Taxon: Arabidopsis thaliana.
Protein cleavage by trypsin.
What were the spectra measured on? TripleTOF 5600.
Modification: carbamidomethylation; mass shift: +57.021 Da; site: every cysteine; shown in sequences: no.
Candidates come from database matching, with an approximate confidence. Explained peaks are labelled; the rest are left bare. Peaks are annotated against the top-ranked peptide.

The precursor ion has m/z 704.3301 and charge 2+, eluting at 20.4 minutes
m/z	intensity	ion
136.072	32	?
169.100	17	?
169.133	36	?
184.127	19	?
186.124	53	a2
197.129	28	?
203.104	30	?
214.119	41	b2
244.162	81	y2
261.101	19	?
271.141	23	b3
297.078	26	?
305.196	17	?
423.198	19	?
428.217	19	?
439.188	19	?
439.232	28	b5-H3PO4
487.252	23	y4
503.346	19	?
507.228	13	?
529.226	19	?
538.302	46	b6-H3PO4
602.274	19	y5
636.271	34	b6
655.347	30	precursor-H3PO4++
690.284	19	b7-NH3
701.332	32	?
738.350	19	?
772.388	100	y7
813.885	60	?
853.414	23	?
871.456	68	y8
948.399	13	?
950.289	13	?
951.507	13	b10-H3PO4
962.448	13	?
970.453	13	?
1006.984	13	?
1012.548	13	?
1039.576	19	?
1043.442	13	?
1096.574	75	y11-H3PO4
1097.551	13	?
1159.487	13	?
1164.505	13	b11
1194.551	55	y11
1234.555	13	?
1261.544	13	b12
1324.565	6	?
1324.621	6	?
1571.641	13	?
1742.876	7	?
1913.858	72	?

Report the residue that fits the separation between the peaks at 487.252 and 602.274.
Peak-to-peak difference 115.022; matches aspartate (D), residue mass 115.027.

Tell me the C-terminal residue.
The residue is lysine (K).

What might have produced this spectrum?
NVGS(+79.97)VVAVDQDPK
ID confidence: 99%

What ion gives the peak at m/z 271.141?
m/z 271.141 is b3: the first 3 residues (NVG), charge 1+.

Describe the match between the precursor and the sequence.
m/z calculated: 704.3294. Resulting error: +1.0 ppm.

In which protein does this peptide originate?
Photosystem I reaction center subunit IV A, chloroplastic (PSAE1, Q9S831), residues 99 to 111; number of other genes with the same peptide: 5.